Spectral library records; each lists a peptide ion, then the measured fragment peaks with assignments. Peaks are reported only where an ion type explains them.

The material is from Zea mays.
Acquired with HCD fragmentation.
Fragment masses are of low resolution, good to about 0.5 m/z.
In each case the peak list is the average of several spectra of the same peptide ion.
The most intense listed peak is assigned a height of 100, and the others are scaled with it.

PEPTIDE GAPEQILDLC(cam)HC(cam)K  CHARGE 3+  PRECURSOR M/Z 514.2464
226.21 ... 6 "b3"
242.17 ... 12 "b5^2"
307.19 ... 46 "y2"
355.20 ... 100 "b4"
356.18 ... 10 "b4 M+1"
444.29 ... 53 "y3"
707.05 ... 40 "y11^2"
717.39 ... 44 "y5"
832.42 ... 82 "y6"
945.51 ... 71 "y7"
946.51 ... 23 "y7 M+1"
1058.57 ... 34 "y8"
1168.62 ... 4 "y9-H2O"
1169.59 ... 12 "y9-NH3"
1186.66 ... 10 "y9"
How sure: near certain

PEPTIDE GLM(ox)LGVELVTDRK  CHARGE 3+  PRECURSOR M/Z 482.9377
303.27 ... 37 "y2"
418.33 ... 15 "y3"
519.38 ... 100 "y4"
520.35 ... 18 "y4 M+1"
587.45 ... 7 "b6"
600.46 ... 8 "y5-H2O"
618.47 ... 70 "y5"
731.53 ... 51 "y6"
732.54 ... 25 "y6 M+1"
842.61 ... 11 "y7-H2O"
860.58 ... 60 "y7"
959.68 ... 12 "y8"
1016.67 ... 46 "y9"
1017.65 ... 16 "y9 M+1"
How sure: near certain